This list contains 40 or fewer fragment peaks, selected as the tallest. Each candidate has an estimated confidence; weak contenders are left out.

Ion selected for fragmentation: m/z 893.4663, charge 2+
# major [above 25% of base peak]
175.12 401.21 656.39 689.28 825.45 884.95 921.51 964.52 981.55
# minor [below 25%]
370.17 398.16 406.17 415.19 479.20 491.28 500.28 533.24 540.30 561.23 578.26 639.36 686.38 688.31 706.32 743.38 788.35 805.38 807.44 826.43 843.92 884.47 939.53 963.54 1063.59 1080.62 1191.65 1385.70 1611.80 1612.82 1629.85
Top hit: VGGSNYQVPVEVRPER
Confidence in the match: 99%
Alternative assignments: none
Monoisotopic mass: 1784.9169 Da; Precursor error: +0.6 ppm; Share of listed intensity explained: 83%; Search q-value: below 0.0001; Taxon: Streptococcus pneumoniae; Residues the ladder does not order: G3-S4, P9-E11, V12-R13, P14-E15
What each peak is: 964.52 = y(8)-NH3, 981.55 = y(8), 175.12 = y(1), 656.39 = y(5), 401.21 = y(3), 884.95 = precursor-NH3^2, 689.28 = b(7)-NH3, 788.35 = b(8)-NH3, 1063.59 = y(9)-NH3, 578.26 = b(6), 1611.80 = b(15), 1191.65 = y(10)-NH3, 561.23 = b(6)-NH3, 1629.85 = y(14), 884.47 = precursor-H2O^2, 1080.62 = y(9), 743.38 = y(12)^2, 398.16 = b(5)-NH3, 1612.82 = y(14)-NH3, 491.28 = y(8)^2, 688.31 = b(7)-H2O, 805.38 = b(8), 686.38 = y(11)^2, 1385.70 = b(13), 639.36 = y(5)-NH3, 706.32 = b(7), 963.54 = y(8)-H2O, 415.19 = b(5), 406.17 = int(NYQ), 843.92 = y(15)^2, 540.30 = y(4)-NH3

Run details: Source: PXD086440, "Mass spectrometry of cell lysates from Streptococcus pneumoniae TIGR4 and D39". Organisms in this study: Streptococcus pneumoniae TIGR4 and Streptococcus pneumoniae D39. Recorded for this sample: strain: D39; genotype: wild type; material: cell lysate; extract: size-exclusion fractions 4-5, >10 kDa, SDS-PAGE band. Protein digestion was performed with trypsin. The experiment used Q Exactive HF as its mass spectrometer.